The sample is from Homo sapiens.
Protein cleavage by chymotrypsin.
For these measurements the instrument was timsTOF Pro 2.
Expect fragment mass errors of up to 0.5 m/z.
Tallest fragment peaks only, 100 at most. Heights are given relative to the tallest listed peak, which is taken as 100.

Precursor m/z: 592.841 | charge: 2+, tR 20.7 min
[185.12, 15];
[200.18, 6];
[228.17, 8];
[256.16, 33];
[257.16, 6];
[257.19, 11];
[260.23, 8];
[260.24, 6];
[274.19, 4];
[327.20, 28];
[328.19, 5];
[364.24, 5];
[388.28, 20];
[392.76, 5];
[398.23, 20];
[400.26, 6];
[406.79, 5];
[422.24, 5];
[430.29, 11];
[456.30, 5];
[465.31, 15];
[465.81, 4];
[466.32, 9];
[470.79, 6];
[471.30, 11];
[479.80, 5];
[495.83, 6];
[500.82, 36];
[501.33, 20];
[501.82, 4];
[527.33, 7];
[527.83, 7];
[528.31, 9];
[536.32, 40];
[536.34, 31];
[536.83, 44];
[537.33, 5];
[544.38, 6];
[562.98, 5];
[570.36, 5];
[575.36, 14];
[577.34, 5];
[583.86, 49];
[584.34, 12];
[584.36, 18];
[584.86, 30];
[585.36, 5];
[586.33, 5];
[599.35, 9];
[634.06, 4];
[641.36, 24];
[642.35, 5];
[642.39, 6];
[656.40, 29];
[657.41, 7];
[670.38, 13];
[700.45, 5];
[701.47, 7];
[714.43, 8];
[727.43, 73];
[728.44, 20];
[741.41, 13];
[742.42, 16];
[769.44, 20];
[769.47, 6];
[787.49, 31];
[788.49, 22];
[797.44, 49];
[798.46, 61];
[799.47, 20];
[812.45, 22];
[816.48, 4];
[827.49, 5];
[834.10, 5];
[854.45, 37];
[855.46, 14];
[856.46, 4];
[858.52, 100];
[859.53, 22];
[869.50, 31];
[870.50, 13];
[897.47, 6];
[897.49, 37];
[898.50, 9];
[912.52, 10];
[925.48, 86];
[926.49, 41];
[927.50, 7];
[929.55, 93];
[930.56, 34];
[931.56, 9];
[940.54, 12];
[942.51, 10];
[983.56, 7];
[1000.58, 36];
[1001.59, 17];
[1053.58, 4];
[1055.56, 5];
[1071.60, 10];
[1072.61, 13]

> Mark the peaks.
260.23 [y2 +KL] | 388.28 [y4 +GA] | 544.38 [y6 +GV] | 700.45 [y7 +R] | 787.49 [y8 +S] | 858.52 [y9 +A] | 929.55 [y10 +A] | 465.31 [y10(2+)] | 1000.58 [y11 +A] | 500.82 [y11(2+)] | 1071.60 [y12 +A] | 536.32 [y12(2+)] | 185.12 [b2 +[Acetyl]-AA] | 256.16 [b3 +A] | 327.20 [b4 +A] | 398.23 [b5 +A] | 641.36 [b7 +SR] | 797.44 [b9 +GV] | 854.45 [b10 +G] | 925.48 [b11 +A] | 912.52 [y10-17] | 983.56 [y11-17] | 228.17 [a3] | 670.38 [a8] | 897.47 [a11] | 769.44 [y8-18 or a9] | 583.86 [precursor-18(2+)] | 642.35 [b7+i] | 855.46 [b10+i] | 859.53 [y9+i] | 926.49 [b11+i] | 930.56 [y10+i] | 1001.59 [y11+i]

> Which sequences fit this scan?
[Acetyl]-AAAAASRGVGAKL
Reliability: 0.99